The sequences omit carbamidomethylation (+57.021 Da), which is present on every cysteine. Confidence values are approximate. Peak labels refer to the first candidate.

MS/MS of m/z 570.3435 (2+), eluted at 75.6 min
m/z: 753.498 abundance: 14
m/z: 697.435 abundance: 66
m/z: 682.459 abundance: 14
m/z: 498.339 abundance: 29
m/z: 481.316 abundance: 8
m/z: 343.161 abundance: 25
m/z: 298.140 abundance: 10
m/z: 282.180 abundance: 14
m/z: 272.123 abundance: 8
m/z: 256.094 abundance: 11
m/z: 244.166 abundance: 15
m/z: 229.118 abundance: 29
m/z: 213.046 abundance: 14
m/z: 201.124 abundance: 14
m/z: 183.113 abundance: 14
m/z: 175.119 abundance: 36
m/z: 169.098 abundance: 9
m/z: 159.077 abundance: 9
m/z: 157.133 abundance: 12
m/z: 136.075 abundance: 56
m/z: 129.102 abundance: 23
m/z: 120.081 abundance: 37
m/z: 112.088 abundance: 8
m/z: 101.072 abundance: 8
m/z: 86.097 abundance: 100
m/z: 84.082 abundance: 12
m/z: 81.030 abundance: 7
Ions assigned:
86.097,Imm-L/I
175.119,y1
229.118,b2
498.339,y4
753.498,y7
201.124,a2
282.180,int. IAP
682.459,y6
298.140,b3-18
169.098,int. AP
159.077,int. SA
112.088,Imm-R-17
481.316,y4-17
Top candidate: LDSAAIAPLIR
Match confidence: 0.99
Runners-up: none
Mods: none; Precursor error: +1.3 ppm; Matched intensity: 49%; Cleavages seen: 5 of 10; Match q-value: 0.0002; Residues the ladder does not order: L1-D2, S3-A4, I6-A7, P8-I10

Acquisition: Taxon: Microbacterium sp. LEw-1055. Sample conditions: strain: Viu22. The proteins were cleaved with trypsin. For these measurements the instrument was Q Exactive HF.